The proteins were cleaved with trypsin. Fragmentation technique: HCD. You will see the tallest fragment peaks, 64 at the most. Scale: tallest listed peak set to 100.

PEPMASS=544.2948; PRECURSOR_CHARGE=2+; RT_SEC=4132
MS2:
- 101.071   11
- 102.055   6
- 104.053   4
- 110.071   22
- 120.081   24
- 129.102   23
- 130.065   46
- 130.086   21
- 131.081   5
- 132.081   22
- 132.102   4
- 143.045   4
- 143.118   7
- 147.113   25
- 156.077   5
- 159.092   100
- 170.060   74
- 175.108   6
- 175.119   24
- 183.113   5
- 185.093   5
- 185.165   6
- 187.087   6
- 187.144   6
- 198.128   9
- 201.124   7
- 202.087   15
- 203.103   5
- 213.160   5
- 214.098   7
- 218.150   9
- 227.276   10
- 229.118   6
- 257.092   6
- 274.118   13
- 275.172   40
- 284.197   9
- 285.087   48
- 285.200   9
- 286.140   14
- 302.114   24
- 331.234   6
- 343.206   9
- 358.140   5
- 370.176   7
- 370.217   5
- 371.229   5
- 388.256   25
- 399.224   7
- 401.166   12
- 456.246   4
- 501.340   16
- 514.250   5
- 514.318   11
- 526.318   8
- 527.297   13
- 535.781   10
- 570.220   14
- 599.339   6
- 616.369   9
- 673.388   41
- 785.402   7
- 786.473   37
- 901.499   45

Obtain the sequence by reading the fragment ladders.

The neutral mass is 1086.575 Da for the 2+ precursor at m/z 544.2948.

y series, read from the C-terminus, starting from water plus a proton (19.018):
y1 147.113: +128.095 = K
y2 218.150: +71.037 = A
y3 275.172: +57.022 = G
y4 388.256: +113.084 = L/I
y5 501.340: +113.084 = L/I
y6 616.369: +115.029 = D
y7 673.388: +57.019 = G
y8 786.473: +113.085 = L/I
y9 901.499: +115.026 = D
From the last y ion to the intact peptide (MH+): 186.08 = W

The matching sequence is WDLGDILGAK, which has a calculated mass of 1086.571 Da. The mass differences alone cannot distinguish L from I.

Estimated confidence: firm
Fragment ions:
147.113,y1+
218.150,y2+
275.172,y3+
388.256,y4+
501.340,y5+
616.369,y6+
673.388,y7+
786.473,y8+
901.499,y9+
302.114,b2+
129.102,y1-H2O+
130.086,y1-NH3+
201.124,y2-NH3+
371.229,y4-NH3+
599.339,y6-NH3+
274.118,a2+
535.781,p-NH3++
229.118,int(DL)
284.197,int(ILG)
286.140,int(DLG)
399.224,int(LGDI)
401.166,int(DLGD)
159.092,imm W